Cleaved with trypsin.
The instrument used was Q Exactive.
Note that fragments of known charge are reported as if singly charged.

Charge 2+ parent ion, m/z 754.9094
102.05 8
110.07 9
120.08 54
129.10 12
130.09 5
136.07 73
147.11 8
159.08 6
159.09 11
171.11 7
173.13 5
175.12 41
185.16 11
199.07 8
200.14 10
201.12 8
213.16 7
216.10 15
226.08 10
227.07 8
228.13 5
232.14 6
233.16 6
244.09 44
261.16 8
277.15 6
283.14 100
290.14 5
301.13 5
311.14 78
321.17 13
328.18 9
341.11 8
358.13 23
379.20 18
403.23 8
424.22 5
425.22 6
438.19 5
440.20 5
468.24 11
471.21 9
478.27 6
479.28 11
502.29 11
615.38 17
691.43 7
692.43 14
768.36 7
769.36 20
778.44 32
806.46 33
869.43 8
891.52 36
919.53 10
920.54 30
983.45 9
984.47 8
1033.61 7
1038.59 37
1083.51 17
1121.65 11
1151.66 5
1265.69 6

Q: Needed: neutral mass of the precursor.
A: With 1.00728 as the proton mass, (m/z − 1.00728) × 2 = 1507.804 Da.

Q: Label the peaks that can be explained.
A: 102.05: imm(E), 120.08: imm(F), 136.07: imm(Y), 175.12: y1, 185.16: int(LV-CO), 200.14: int(NL-CO), 213.16: int(LV), 216.10: a2, 226.08: b2-H2O, 227.07: b2-NH3, 228.13: int(NL), 233.16: int(LF-CO), 244.09: b2, 261.16: int(LF), 277.15: int(LY), 290.14: y2, 328.18: int(VLD), 341.11: b3-NH3, 358.13: b3, 403.23: y3, 424.22: int(FLY), 471.21: b4, 502.29: y4, 615.38: y5, 778.44: y6, 891.52: y7, 1038.59: y8

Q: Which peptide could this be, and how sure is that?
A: NENLFLYLVLDR, 99%

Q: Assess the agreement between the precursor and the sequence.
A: Calculation gives m/z 754.9090, hence an error of +0.5 ppm.

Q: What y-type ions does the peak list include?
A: y1, y2, y3, y4, y5, y6, y7 and y8.

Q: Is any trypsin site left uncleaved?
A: Count: 0.

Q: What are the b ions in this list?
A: b2, b3 and b4.